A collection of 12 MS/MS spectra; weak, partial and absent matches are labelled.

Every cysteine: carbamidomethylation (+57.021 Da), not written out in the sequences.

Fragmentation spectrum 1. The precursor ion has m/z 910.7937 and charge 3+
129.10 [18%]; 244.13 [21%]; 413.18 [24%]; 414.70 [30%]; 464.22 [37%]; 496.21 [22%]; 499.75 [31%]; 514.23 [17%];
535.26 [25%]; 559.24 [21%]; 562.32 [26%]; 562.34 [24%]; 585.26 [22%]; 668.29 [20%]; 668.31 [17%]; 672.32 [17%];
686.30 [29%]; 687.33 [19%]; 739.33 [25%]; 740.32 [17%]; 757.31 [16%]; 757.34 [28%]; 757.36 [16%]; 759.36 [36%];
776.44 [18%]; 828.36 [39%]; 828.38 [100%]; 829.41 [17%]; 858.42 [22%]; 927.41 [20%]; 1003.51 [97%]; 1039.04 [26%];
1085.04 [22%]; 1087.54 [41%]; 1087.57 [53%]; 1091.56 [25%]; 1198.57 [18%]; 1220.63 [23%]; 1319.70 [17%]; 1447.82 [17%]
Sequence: KDLYANTVLSGGTTMYPGIADRMQK (60%); alternatively anything else (40%)
Measured neutral mass: 2729.359 Da
Identified fragments: y_4+ (562.32), b_2+ +KD (244.13), b_16++ (858.42), b_21++ (1085.04), y_1-H2O+ (129.10), y_9-NH3++ (499.75), b_10-H2O+ (1087.57)

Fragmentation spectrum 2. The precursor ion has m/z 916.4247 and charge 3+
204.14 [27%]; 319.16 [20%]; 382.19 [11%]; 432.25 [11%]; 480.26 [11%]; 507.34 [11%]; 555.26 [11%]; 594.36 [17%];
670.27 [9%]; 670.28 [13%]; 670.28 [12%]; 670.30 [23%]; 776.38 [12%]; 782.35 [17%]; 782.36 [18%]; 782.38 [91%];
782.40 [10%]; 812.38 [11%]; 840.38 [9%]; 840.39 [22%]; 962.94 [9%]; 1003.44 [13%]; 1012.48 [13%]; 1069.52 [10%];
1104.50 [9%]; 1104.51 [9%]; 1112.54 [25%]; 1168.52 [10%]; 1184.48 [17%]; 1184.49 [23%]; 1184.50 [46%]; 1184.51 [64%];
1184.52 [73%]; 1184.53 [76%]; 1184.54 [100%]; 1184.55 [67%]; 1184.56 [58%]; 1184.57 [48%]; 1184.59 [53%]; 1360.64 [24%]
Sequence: RGFGFVEFEDPRDADDAVYELDGK (90%)
Modified residues: none; Molecular formula: C122H175N31O42; Calculated monoisotopic mass: 2746.2511 Da; Intensity explained: 24%; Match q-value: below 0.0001; From protein: Serine/arginine-rich splicing factor 5 (SRSF5, Q13243); Measured neutral mass: 2746.252 Da; Stretches of unproven order: R1-E9, P11-A14, D15-A17, Y19-E20, G23-K24
Identified fragments: y_2+ +GK (204.14), y_3+ +D (319.16), y_4+ +L (432.25), y_14++ (782.36), b_9+ (1069.52), b_10+ +D (1184.54), b_14++ (812.38), b_17++ +DDA (962.94), b_18++ +V (1012.48), b_7-NH3+ (776.38), b_18-H2O++ (1003.44), int PRDAD (555.26), int PRDADD (670.28)

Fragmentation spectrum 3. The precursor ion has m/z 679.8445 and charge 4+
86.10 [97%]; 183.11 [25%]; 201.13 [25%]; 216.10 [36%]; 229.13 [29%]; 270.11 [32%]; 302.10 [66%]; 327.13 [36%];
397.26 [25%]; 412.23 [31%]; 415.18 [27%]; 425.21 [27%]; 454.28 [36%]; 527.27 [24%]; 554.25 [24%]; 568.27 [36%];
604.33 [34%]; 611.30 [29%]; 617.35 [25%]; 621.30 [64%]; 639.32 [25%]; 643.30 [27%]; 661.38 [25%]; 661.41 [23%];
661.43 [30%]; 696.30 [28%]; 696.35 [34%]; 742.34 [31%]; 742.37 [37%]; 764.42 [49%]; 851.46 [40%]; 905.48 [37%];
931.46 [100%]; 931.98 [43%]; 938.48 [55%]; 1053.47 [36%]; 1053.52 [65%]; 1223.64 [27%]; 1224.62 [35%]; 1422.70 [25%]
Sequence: EVVDEGLIPGDGLGAAGLDSSFYGHLK (90%)
Modified residues: none; Molecular formula: C121H186N30O41; Calculated monoisotopic mass: 2715.3392 Da; Intensity explained: 58%; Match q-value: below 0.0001; From protein: General transcription factor 3C polypeptide 1 (GTF3C1, Q12789); Measured neutral mass: 2715.349 Da; Stretches of unproven order: E1-L7, P9-A15, G17-L18, H25-K27
Identified fragments: y_3+ +HLK (397.26), y_4+ +G (454.28), y_5+ +Y (617.35), y_6+ +F (764.42), y_7+ +S (851.46), y_8+ +S (938.48), y_9+ +D (1053.52), y_9++ (527.27), y_11+ +GL (1223.64), y_19++ (931.46), y_19+++ (621.30), b_7+ (742.37), b_15+ (1422.70), y_12-NH3++ (639.32), b_4-H2O+ (425.21), b_5-H2O+ (554.25), a_2+ (201.13), int DEG (302.10), int PGDG (327.13), imm. L/I (86.10)

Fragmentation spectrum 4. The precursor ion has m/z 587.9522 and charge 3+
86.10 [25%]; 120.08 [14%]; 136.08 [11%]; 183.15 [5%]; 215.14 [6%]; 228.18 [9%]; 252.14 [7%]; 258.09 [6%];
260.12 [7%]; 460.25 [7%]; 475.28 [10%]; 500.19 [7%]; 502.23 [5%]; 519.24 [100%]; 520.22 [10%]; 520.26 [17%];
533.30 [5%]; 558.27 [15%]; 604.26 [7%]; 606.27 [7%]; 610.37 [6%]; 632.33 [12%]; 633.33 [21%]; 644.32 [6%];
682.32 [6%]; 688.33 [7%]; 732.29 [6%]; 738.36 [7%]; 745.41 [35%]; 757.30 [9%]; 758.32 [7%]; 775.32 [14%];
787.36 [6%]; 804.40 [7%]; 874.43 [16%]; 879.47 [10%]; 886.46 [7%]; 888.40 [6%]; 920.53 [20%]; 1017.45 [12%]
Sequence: VWQCGGSLEIIPCSR (90%)
Modified residues: only the fixed ones; Molecular formula: C75H120N22O23S2; Calculated monoisotopic mass: 1760.8338 Da; Intensity explained: 48%; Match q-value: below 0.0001; From protein: Polypeptide N-acetylgalactosaminyltransferase 2 (GALNT2, Q10471); Measured neutral mass: 1760.835 Da; Stretches of unproven order: V1-S7, P12-R15
Identified fragments: y_4+ (519.24), y_4++ (260.12), y_5+ +I (632.33), y_6+ +I (745.41), y_7+ +E (874.43), b_7+ (775.32), b_8+ +L (888.40), b_9+ +E (1017.45), b_7-H2O+ (757.30), int PC (258.09), imm. L/I (86.10)

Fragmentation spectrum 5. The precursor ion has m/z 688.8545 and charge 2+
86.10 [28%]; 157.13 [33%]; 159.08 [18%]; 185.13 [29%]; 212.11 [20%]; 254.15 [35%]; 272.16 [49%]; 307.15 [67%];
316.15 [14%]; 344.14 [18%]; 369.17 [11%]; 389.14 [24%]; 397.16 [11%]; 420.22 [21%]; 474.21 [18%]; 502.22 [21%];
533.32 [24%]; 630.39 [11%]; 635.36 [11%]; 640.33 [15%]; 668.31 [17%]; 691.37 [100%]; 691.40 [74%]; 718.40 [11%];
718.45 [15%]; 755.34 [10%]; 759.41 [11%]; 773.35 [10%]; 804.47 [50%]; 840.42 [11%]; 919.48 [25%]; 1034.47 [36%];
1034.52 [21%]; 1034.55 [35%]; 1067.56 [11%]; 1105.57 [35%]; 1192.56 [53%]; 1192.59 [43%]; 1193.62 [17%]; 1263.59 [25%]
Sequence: LASADDIGTLICK (99%)
Modified residues: only the fixed ones; Molecular formula: C58H101N15O21S; Calculated monoisotopic mass: 1375.7017 Da; Intensity explained: 45%; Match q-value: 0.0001; From protein: Nucleosome-remodeling factor subunit BPTF (BPTF, Q12830); Measured neutral mass: 1375.694 Da; Stretches of unproven order: L1-A2, I7-T9, C12-K13
Identified fragments: y_2+ +CK (307.15), y_4+ +LI (533.32), y_7+ +IGT (804.47), y_8+ +D (919.48), y_9+ +D (1034.52), y_10+ +A (1105.57), y_11+ +S (1192.59), b_2+ +LA (185.13), b_3+ +S (272.16), b_3-H2O+ (254.15), b_7-H2O+ (668.31), a_2+ (157.13), int AS (159.08), int DDI (344.14), imm. L/I (86.10)

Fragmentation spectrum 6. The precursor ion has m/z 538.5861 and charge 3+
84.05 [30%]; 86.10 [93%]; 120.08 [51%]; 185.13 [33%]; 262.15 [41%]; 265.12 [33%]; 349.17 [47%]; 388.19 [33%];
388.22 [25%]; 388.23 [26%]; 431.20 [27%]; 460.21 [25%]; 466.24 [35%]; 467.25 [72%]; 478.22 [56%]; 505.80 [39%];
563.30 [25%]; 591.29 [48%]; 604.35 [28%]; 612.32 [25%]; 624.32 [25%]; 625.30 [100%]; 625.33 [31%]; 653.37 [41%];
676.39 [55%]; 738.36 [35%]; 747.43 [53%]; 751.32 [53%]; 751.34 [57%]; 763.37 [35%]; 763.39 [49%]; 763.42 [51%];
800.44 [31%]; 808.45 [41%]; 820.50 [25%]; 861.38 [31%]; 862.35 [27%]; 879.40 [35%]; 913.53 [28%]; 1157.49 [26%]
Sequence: EYLESLQCLESDK (90%)
Modified residues: only the fixed ones; Molecular formula: C68H108N16O27S; Calculated monoisotopic mass: 1612.7291 Da; Intensity explained: 31%; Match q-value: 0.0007; Measured neutral mass: 1612.736 Da; Stretches of unproven order: E1-L6, S11-K13
Identified fragments: y_3+ +SDK (349.17), y_4+ +E (478.22), y_5+ +L (591.29), y_6+ +C (751.32), y_7+ +Q (879.40), y_4-H2O+ (460.21), y_7-H2O+ (861.38), y_7-NH3+ (862.35), y_7-H2O++ (431.20), b_3-H2O+ (388.19), a_2+ (265.12), imm. L/I (86.10)

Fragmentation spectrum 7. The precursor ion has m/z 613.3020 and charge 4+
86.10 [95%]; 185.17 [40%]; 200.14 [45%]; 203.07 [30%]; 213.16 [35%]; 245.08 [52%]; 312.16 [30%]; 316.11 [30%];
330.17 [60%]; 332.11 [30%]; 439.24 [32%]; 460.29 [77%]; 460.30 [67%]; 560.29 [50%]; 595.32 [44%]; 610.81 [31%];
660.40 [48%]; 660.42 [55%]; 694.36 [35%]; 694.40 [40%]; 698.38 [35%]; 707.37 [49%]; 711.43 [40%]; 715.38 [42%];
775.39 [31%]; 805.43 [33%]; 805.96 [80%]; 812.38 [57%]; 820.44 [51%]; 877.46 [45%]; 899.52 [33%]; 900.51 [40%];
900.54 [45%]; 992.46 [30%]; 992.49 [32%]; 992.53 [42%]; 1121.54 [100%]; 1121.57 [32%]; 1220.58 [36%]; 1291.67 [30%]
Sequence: ISELGSQLSDEAVEDGLFHEFK (90%)
Modified residues: none; Molecular formula: C108H164N26O39; Calculated monoisotopic mass: 2449.1649 Da; Intensity explained: 39%; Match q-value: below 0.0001; From protein: RNA-binding protein 15 (RBM15, Q96T37); Measured neutral mass: 2449.179 Da; Stretches of unproven order: I1-E3, L4-Q7, L8-E11, H19-K22
Identified fragments: y_4+ (560.29), y_5+ +F (707.37), y_6+ +L (820.44), y_7+ +G (877.46), y_7++ (439.24), y_8+ +D (992.49), y_9+ +E (1121.54), y_10+ +V (1220.58), y_10++ (610.81), y_11+ +A (1291.67), b_3+ +ISE (330.17), b_7+ (715.38), b_3-H2O+ (312.16), int DEA (316.11), imm. L/I (86.10)

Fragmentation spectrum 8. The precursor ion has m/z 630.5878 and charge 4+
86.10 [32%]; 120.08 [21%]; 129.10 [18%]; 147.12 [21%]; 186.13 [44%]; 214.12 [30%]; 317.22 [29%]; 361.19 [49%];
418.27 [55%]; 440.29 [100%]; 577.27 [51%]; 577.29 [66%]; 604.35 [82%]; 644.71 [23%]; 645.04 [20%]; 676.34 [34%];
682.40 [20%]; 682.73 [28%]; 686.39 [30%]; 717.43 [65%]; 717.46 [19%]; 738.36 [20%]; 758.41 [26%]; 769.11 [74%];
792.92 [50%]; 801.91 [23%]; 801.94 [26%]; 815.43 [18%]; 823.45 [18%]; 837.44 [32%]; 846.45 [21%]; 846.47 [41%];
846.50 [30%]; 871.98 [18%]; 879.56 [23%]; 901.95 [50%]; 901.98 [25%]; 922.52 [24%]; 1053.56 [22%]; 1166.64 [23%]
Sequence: RGSFEVTLLRPDGSSAELWTGIK (99%)
Modified residues: none; Molecular formula: C112H179N31O35; Calculated monoisotopic mass: 2518.3180 Da; Intensity explained: 45%; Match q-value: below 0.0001; From protein: Selenoprotein H (SELENOH, Q8IZQ5); Measured neutral mass: 2518.322 Da; Stretches of unproven order: R1-E5, L9-S14, G21-K23
Identified fragments: y_3+ +GIK (317.22), y_4+ +T (418.27), y_5+ +W (604.35), y_6+ +L (717.43), y_7+ +E (846.47), y_15++ (815.43), y_16++ +L (871.98), b_5+ (577.27), b_6+ +V (676.34), b_14++ (758.41), b_15++ +S (801.91), b_16++ +A (837.44), b_17++ +E (901.95), y_1-H2O+ (129.10), b_15-H2O++ (792.92), imm. L/I (86.10)

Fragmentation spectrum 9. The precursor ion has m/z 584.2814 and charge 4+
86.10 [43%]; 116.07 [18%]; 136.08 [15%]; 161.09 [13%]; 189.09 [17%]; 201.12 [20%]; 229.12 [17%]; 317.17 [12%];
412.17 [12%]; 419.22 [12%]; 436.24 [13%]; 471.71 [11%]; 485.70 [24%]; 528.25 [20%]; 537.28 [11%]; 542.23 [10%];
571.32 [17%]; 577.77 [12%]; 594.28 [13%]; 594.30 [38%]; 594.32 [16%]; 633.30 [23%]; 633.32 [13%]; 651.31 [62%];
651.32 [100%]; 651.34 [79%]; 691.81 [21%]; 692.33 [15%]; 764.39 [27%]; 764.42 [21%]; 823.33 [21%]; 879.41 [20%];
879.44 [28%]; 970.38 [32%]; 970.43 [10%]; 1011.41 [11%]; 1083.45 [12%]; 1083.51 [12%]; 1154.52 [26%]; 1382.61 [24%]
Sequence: STPDGTEHGEFLALDLGGTNFR (90%)
Modified residues: none; Molecular formula: C101H152N28O36; Calculated monoisotopic mass: 2333.0924 Da; Intensity explained: 36%; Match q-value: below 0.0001; From protein: Hexokinase-2 (HK2, P52789); Measured neutral mass: 2333.096 Da; Stretches of unproven order: S1-T2, P3-E10, F11-L14, N20-R22
Identified fragments: y_3+ +NFR (436.24), y_4+ +T (537.28), y_5+ +G (594.30), y_6+ +G (651.32), y_7+ +L (764.39), y_8+ +D (879.44), b_2+ +ST (189.09), b_10+ (1011.41), y_6-H2O+ (633.32), y_6-H2O++ (317.17), a_2+ (161.09), imm. L/I (86.10)

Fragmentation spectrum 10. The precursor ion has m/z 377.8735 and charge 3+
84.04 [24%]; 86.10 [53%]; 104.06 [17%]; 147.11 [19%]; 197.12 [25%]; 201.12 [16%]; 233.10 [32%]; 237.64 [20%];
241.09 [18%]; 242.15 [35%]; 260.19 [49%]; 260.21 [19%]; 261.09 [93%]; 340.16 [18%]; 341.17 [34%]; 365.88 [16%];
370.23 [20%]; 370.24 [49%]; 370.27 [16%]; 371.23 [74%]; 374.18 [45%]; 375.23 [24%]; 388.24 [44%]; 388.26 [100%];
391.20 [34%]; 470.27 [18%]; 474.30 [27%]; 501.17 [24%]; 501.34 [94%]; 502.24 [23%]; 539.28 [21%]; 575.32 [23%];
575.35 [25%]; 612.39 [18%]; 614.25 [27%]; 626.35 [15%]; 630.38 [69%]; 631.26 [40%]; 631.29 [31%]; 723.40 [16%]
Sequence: MELQEIQLK (50%); alternatively MEIQEIQLK (50%)
Measured neutral mass: 1130.599 Da
Identified fragments, assuming the first: y_1+ +K (147.11), y_2+ +L (260.19), y_3+ +Q (388.26), y_4+ +I (501.34), y_5+ +E (630.38), b_2+ +ME (261.09), b_3+ +L (374.18), b_4+ +Q (502.24), b_5+ +E (631.29), y_3-H2O+ (370.24), y_3-NH3+ (371.23), b_5-NH3+ (614.25), a_2+ (233.10), imm. E-H2O (84.04), imm. L/I (86.10)

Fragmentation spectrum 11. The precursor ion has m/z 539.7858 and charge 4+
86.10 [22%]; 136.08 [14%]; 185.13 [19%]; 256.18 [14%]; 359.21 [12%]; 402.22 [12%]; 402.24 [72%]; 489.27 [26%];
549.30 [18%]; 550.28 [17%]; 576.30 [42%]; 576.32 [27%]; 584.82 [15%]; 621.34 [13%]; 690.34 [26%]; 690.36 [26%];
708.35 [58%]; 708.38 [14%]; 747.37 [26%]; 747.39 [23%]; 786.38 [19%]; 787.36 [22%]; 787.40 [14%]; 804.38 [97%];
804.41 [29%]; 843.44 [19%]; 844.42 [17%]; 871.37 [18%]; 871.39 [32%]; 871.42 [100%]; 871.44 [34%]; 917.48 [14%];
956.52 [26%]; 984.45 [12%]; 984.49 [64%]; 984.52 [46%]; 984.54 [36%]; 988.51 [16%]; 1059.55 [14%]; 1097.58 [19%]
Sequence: MRYVASYLLAALGGNSSPSAK (99%)
Modified residues: none; Molecular formula: C95H154N26O29S; Calculated monoisotopic mass: 2155.1096 Da; Intensity explained: 63%; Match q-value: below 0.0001; From protein: Large ribosomal subunit protein P2 (RPLP2, P05387); Measured neutral mass: 2155.114 Da; Stretches of unproven order: M1-V4, A5-S6, P18-K21
Identified fragments: y_4+ (402.24), y_5+ +S (489.27), y_6+ +S (576.30), y_7+ +N (690.34), y_8+ +G (747.37), y_9+ +G (804.38), y_10+ +L (917.48), y_11+ +A (988.51), y_12+ +A (1059.55), b_4+ (550.28), b_6+ +AS (708.35), b_7+ +Y (871.42), b_8+ +L (984.49), b_9+ +L (1097.58), b_9++ (549.30), b_10++ +A (584.82), y_9-H2O+ (786.38), y_9-NH3+ (787.36), int LA (185.13), imm. L/I (86.10), imm. Y (136.08)

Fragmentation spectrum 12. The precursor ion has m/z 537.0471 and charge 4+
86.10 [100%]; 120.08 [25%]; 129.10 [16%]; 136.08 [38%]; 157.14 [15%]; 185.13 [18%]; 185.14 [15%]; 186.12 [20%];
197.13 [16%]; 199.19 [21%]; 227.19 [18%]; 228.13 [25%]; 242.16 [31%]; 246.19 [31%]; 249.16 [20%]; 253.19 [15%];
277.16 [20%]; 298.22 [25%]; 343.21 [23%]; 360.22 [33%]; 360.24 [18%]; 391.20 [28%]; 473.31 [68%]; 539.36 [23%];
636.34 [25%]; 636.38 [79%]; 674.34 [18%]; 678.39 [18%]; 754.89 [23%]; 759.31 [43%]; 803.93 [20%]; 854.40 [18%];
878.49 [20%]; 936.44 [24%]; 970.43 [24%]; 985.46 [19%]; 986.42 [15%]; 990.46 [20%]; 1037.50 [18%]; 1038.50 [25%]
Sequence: LAILQVGNRDDSNLYINVK (90%)
Modified residues: none; Molecular formula: C94H157N27O30; Calculated monoisotopic mass: 2144.1590 Da; Intensity explained: 42%; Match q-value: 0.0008; From protein: C-1-tetrahydrofolate synthase, cytoplasmic (MTHFD1, P11586); Measured neutral mass: 2144.159 Da; Stretches of unproven order: L1-A2, I3-Q5, V6-L14, V18-K19
Identified fragments: y_2+ +VK (246.19), y_3+ +N (360.22), y_4+ +I (473.31), y_5+ +Y (636.38), b_2+ +LA (185.13), b_5+ +ILQ (539.36), y_1-H2O+ (129.10), a_2+ (157.14), int NLY (391.20), imm. L/I (86.10), imm. Y (136.08)

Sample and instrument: The sample was prepared from Homo sapiens. Deep single-shot proteome profiling of a human induced pluripotent stem cell line using a two-meter monolithic silica C18 capillary column without prefractionation. There are no experimental groups; runs appear to be repeated analyses of three samples. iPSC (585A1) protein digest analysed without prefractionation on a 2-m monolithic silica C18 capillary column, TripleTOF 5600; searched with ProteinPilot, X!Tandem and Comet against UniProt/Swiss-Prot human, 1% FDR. Proteins were cut into peptides with trypsin. The mass spectrometer used for acquisition was TripleTOF 5600.